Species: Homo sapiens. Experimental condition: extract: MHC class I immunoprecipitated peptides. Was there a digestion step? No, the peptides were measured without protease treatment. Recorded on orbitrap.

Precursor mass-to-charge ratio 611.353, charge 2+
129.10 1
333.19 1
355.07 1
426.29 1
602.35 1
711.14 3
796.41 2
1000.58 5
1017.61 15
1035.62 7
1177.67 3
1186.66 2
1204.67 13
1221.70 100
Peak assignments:
ion	m/z
y2	333.19
b3	426.29
p-H2O^2	602.35
y6	796.41
b8-NH3	1000.58
b8	1017.61
p	1221.70
Candidate: RLRPHTQKW
Certainty: very likely, 90%
PTMs: none
Monoisotopic mass: 1220.6891 Da
Backbone bonds with an ion: 3 of 8
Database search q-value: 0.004
Source protein: Adhesion G-protein coupled receptor G1 (ADGRG1, Q9Y653)
Position in protein: 598-606
Species: Homo sapiens